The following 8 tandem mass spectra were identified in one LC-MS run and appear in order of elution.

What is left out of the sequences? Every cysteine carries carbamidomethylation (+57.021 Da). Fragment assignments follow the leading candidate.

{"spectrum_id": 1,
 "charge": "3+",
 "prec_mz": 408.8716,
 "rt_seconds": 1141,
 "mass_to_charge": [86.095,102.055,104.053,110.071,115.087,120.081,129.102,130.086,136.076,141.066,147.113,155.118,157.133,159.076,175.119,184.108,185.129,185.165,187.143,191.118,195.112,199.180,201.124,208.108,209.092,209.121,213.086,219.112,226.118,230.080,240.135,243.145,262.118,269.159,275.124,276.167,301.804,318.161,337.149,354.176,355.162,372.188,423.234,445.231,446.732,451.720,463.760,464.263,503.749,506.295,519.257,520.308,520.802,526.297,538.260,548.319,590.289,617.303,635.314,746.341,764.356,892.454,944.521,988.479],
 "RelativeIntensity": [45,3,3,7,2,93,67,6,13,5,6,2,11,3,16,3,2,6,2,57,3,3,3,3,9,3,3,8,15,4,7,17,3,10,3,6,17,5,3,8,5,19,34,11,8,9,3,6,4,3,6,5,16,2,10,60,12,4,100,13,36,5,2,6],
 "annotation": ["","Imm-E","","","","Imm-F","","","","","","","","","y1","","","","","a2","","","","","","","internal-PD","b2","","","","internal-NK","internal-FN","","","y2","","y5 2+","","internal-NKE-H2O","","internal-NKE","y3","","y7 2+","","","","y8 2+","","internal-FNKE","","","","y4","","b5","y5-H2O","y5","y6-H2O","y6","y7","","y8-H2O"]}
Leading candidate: AFNKEPDFTR
Assignment confidence: 99%
Elemental formula: C55H81N15O17; Explained intensity: 55%

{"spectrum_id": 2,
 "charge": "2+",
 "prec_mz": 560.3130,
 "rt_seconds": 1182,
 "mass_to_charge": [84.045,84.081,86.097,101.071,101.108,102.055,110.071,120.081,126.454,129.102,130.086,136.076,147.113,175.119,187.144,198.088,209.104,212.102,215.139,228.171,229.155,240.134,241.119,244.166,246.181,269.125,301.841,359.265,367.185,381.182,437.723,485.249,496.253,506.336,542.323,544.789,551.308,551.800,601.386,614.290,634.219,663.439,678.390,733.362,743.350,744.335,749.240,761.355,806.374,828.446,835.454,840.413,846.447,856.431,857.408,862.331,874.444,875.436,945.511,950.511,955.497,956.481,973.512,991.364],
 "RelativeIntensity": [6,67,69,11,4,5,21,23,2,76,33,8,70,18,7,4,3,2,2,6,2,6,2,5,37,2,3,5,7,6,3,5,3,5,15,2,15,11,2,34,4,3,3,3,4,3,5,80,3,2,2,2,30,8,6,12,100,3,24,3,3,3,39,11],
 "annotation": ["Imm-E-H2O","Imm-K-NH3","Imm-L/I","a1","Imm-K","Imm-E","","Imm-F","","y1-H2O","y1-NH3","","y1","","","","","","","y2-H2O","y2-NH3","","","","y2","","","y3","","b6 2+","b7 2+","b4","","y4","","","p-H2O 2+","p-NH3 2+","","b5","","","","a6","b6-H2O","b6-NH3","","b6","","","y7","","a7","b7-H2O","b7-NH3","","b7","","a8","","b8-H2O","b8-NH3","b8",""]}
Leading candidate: QRAEEFLVK
Assignment confidence: 99%
Elemental formula: C50H82N14O15; Explained intensity: 83%

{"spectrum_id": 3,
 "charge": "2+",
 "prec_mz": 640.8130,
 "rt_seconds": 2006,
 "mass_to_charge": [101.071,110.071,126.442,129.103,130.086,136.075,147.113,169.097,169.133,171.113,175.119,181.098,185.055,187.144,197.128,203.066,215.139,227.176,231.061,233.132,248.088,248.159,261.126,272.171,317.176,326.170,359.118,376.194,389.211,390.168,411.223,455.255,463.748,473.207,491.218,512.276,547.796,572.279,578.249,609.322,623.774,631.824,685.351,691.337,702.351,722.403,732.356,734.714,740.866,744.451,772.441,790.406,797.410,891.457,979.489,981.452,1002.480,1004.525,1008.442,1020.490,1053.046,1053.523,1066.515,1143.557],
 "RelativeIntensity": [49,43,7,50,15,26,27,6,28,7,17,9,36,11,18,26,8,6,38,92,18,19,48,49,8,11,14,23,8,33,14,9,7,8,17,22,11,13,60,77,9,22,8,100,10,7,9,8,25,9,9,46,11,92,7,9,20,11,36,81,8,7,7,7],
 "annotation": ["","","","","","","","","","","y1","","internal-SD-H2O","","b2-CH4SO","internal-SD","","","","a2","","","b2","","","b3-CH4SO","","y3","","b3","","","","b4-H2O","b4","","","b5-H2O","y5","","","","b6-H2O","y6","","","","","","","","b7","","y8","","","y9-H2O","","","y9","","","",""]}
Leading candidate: M(+15.99)LETVISDNSR
Assignment confidence: 99%
Elemental formula: C51H89N15O21S; Explained intensity: 48%
Likely interfering peptide: DDQPPPRPAGVHNAEEQLPTYTK [z=4] - y1 147.113, b2 231.061, y2 248.159, b3 359.118, y3 411.223, y5 609.322, y6 722.403

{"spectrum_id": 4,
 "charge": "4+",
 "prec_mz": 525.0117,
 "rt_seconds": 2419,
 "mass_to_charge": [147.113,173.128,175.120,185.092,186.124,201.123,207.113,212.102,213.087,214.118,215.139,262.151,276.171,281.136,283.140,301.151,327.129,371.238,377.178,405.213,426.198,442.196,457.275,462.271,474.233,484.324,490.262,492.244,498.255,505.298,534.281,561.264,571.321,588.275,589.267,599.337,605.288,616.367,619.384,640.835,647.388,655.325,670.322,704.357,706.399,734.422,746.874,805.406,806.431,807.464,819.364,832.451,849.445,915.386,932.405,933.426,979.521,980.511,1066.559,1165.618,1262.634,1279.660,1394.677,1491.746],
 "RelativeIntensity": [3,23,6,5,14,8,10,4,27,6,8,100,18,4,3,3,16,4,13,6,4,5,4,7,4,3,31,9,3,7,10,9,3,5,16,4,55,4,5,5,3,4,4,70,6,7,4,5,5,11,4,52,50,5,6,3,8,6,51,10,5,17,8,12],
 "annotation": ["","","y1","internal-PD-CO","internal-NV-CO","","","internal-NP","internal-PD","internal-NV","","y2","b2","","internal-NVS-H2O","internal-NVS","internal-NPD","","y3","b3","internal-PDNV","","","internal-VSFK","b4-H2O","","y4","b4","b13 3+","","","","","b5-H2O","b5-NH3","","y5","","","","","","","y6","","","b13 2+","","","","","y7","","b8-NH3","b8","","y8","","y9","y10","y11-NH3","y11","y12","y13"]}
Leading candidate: FKESNPDNVSFKVDLDSR
Assignment confidence: 99%
Elemental formula: C91H141N25O32; Explained intensity: 73%

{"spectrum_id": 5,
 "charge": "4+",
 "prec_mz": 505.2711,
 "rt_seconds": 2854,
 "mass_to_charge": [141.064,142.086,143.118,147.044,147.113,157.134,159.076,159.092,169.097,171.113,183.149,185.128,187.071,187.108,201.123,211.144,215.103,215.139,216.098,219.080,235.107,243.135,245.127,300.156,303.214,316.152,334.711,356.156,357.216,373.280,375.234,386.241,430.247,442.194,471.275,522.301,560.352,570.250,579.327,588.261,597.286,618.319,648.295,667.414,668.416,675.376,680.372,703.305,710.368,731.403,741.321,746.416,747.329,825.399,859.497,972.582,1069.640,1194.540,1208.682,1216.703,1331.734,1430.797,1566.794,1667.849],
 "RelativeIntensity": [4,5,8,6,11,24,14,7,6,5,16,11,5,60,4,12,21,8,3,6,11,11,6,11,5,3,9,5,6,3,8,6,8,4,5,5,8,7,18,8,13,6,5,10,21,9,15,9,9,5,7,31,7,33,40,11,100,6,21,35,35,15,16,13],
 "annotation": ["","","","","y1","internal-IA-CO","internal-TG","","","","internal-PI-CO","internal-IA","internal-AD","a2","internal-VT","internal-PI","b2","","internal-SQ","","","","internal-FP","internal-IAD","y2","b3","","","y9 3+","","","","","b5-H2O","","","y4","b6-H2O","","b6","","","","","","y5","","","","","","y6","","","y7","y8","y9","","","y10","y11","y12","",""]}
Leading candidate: DVTGSQVDFPIIADKERK
Assignment confidence: 99%
Elemental formula: C88H144N24O30; Explained intensity: 60%
Likely interfering peptide: AM(+15.99)LQQDMTGFVTR [z=3] - b2 219.080, y3 375.234, y4 522.301, y5 579.327, y6 680.372, b6 703.305

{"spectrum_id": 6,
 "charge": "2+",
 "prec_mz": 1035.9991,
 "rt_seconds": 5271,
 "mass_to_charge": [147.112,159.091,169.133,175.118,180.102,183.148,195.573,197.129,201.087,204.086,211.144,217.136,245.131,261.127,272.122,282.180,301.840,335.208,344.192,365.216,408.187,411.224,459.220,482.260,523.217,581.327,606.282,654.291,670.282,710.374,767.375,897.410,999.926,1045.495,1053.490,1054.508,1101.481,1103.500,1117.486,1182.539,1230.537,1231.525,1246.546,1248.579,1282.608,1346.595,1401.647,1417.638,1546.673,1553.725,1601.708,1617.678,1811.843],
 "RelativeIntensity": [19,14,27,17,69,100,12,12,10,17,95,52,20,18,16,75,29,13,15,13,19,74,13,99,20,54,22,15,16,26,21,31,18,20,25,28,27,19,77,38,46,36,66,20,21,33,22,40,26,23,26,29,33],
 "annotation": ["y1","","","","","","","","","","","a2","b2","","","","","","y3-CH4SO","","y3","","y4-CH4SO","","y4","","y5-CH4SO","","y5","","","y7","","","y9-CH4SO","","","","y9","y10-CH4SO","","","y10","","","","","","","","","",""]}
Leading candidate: IMPLAEAVEGYNLFDNM(+15.99)K
Assignment confidence: 90%
Elemental formula: C92H143N21O29S2; Explained intensity: 25%

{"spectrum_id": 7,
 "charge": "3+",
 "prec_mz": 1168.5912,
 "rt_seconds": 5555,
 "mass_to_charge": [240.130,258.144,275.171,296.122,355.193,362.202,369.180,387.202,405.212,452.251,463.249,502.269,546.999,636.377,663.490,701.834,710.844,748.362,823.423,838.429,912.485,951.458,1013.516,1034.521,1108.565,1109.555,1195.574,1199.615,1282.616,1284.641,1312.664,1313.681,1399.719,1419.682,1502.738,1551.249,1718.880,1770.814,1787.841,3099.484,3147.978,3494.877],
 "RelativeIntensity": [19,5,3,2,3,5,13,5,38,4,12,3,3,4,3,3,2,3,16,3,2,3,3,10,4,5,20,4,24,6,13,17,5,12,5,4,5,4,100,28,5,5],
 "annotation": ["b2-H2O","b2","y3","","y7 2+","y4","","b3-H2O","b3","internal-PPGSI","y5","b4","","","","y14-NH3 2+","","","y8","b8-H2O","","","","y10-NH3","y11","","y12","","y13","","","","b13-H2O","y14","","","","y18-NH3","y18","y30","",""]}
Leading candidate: EKFPPGSIALFETWIPAAEHSSGLDNFVTSGAK
Assignment confidence: 90%
Elemental formula: C161H239N39O49; Explained intensity: 75%

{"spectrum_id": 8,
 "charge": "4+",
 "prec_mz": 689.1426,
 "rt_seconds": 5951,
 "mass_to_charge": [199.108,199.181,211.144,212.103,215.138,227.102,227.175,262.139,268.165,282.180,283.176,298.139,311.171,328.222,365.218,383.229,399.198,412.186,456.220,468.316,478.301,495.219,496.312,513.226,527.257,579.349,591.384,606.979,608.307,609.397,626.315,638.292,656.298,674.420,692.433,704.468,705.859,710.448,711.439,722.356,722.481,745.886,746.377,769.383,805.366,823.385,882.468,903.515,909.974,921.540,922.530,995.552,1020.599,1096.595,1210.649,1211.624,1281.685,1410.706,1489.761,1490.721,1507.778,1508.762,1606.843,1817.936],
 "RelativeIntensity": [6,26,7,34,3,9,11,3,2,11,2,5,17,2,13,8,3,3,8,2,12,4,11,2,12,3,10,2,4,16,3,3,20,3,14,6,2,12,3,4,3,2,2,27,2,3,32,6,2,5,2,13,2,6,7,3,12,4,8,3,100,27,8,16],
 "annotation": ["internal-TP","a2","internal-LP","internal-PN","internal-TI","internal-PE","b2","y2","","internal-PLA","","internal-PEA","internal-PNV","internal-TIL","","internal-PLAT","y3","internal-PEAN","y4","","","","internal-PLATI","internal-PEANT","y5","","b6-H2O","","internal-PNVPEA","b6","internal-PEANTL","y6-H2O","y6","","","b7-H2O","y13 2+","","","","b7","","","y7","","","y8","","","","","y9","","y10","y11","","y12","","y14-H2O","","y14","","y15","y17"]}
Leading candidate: LLPLATILTPNVPEANTLLLEAGHDK
Assignment confidence: 99%
Elemental formula: C125H209N31O38; Explained intensity: 77%

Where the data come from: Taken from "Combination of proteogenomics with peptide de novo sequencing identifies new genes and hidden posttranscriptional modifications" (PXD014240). Organism(s): Sordaria macrospora. The sample: strain: R19027 (wild type); genotype: wild type; genome: PRJNA391581; material: mycelium; time: 7 days; medium: BMM liquid medium; method: trypsin digestion, pH 8. Proteolytic enzyme: trypsin.